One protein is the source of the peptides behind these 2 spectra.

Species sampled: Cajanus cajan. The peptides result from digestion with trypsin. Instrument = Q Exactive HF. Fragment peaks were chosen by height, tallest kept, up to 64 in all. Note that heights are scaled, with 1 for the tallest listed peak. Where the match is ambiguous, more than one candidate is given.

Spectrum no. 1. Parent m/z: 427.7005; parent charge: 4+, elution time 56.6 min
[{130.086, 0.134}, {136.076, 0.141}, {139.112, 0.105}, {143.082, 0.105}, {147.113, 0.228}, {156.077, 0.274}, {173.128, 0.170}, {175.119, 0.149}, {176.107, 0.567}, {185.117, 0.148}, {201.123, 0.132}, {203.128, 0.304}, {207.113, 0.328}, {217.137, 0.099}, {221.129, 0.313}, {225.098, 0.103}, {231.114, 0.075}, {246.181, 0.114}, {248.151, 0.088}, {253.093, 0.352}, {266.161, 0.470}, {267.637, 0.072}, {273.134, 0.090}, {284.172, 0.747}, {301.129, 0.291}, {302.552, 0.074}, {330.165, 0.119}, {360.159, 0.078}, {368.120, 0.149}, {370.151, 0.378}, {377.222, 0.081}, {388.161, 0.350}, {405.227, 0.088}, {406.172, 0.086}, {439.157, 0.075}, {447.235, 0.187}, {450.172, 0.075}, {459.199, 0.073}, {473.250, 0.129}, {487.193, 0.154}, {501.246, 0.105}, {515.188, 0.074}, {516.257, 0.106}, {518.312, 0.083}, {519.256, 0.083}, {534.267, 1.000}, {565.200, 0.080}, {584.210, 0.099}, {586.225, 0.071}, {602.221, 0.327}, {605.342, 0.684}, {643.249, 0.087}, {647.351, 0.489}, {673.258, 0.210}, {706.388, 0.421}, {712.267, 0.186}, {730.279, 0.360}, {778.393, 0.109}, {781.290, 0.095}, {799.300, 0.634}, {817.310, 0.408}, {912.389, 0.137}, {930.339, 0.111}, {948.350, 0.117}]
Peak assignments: 147.113 is y1 +K; 284.172 is y2 +H; 447.235 is y3 +Y; 534.267 is y4 +S; 267.637 is y4++; 647.351 is y5 +I; 778.393 is y6 +M; 201.123 is b2 +IS; 130.086 is y1-NH3; 266.161 is y2-H2O; 516.257 is y4-H2O; 912.389 is b9-H2O; 173.128 is a2; 368.120 is DHD internal; 370.151 is SYH-H2O internal; 388.161 is SYH internal; 439.157 is DHDA internal; 487.193 is SFDH internal; 501.246 is ISYH internal; 515.188 is FDHD internal; 136.076 is imm Y
Top hit: ISFDHDAGSMISYHK, probability 0.99

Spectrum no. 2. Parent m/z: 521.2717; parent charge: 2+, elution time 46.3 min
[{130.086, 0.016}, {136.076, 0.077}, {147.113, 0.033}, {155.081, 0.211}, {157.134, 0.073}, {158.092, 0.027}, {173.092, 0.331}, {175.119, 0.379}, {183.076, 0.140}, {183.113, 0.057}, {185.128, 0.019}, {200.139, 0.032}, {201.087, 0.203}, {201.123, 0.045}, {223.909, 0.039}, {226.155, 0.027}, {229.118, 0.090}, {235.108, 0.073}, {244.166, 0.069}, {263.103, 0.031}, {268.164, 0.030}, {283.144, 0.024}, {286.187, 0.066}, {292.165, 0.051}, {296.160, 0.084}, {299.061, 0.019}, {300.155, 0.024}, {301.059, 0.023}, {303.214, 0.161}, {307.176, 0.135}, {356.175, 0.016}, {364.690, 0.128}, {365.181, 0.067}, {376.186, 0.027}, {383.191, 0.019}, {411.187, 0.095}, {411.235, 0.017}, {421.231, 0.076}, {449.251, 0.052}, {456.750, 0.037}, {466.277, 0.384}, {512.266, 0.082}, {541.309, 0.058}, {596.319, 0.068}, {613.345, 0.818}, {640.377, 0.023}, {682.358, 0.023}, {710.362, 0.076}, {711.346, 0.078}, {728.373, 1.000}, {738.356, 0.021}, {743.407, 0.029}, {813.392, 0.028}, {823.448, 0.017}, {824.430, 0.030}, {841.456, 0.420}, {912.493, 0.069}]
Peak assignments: 175.119 is y1 +R; 303.214 is y2 +K; 466.277 is y3 +Y; 613.345 is y4 +F; 307.176 is y4++; 728.373 is y5 +D; 364.690 is y5++; 841.456 is y6 +L; 421.231 is y6++; 912.493 is y7 +A; 456.750 is y7++; 201.087 is b2 +EA; 158.092 is y1-NH3; 286.187 is y2-NH3; 449.251 is y3-NH3; 596.319 is y4-NH3; 710.362 is y5-H2O; 711.346 is y5-NH3; 356.175 is y5-NH3++; 823.448 is y6-H2O; 824.430 is y6-NH3; 183.076 is b2-H2O; 296.160 is b3-H2O; 411.187 is b4-H2O; 173.092 is a2; 512.266 is p-H2O++; 157.134 is AL-CO internal; 185.128 is AL internal; 201.123 is LD-CO internal; 229.118 is LD internal; 235.108 is DF-CO internal; 263.103 is DF internal; 292.165 is YK internal; 300.155 is ALD internal; 376.186 is LDF internal; 136.076 is imm Y
Top hit: EALDFYKR, probability 0.99

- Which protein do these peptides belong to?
  Serine carboxypeptidase-like 20 (KK1_024431, A0A151SFI8).

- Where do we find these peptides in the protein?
  ISFDHDAGSMISYHK (17-31), EALDFYKR (110-117).

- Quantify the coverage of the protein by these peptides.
  The peptides include 23 of the 124 residues of the protein (19%).